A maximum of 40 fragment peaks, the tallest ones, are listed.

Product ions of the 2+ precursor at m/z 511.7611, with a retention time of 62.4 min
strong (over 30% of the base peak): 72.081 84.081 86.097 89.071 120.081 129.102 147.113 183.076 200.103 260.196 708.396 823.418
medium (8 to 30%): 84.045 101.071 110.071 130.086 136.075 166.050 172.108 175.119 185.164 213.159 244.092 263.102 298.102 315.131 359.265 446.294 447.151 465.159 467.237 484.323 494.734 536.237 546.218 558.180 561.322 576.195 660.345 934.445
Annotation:
m/z 147.113: y1 +K
m/z 260.196: y2 +I
m/z 359.265: y3 +V
m/z 446.294: y4 +S
m/z 561.322: y5 +D
m/z 708.396: y6 +F
m/z 823.418: y7 +D
m/z 200.103: b2 +AQ
m/z 315.131: b3 +D
m/z 129.102: y1-H2O
m/z 130.086: y1-NH3
m/z 934.445: y8-NH3
m/z 467.237: y8-H2O^2+
m/z 183.076: b2-NH3
m/z 298.102: b3-NH3
m/z 172.108: a2
m/z 185.164: internal VI-CO
m/z 213.159: internal VI
m/z 244.092: internal QD
m/z 263.102: internal DF
m/z 465.159: internal DFDS
m/z 72.081: imm. V
m/z 84.045: imm. Q-NH3
m/z 84.081: imm. K-NH3
m/z 86.097: imm. L/I
m/z 101.071: imm. Q
m/z 120.081: imm. F
Suggested sequence: AQDFDSVIK
How sure: confident, 99%
Mods: none
Theoretical neutral mass: 1021.5080 Da
Error: -0.4 ppm
Protein: Aspartate ammonia-lyase (BATR1942_10070, A0ABM5LYH3)
Protein positions: 178-186
Species: Bacillus atrophaeus
Measured neutral mass: 1021.508 Da

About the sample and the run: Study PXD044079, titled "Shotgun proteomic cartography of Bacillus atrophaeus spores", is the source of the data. The specimen is from Bacillus atrophaeus ATCC 9372. Sample details: strain: ATCC 9372; material: spores; extract: SDS-PAGE single band, trypsin digest. Proteolysis was carried out with trypsin. Instrument for these spectra: Q Exactive HF.